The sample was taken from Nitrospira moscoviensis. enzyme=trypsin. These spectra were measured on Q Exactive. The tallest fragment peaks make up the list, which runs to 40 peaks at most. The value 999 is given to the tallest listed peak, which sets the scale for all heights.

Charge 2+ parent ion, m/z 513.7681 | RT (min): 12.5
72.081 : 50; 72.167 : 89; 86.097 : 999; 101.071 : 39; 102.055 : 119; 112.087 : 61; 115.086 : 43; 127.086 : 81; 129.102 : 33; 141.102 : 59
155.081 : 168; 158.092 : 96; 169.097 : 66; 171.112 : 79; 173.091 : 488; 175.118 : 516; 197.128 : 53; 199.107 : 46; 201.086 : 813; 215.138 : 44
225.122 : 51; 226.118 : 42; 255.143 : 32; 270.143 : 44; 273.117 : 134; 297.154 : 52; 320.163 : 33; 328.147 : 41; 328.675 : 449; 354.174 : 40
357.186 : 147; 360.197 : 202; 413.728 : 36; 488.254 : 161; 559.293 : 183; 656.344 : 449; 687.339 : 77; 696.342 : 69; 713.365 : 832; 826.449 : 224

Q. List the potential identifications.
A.
1) AEIGPAQGQR | confident

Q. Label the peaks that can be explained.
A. 86.097 is Imm-L/I; 101.071 is Imm-Q; 102.055 is Imm-E; 112.087 is Imm-R-NH3; 127.086 is internal GP-CO; 141.102 is internal PA-CO; 155.081 is internal GP; 158.092 is y1-NH3; 169.097 is internal PA; 171.112 is internal IG; 173.091 is a2; 175.118 is y1; 201.086 is b2; 226.118 is internal GPA; 297.154 is internal PAQ; 320.163 is y6-NH3^2; 328.675 is y6^2; 354.174 is internal GPAQ; 357.186 is y7^2; 360.197 is y3; 413.728 is y8^2; 488.254 is y4; 559.293 is y5; 656.344 is y6; 696.342 is y7-NH3; 713.365 is y7; 826.449 is y8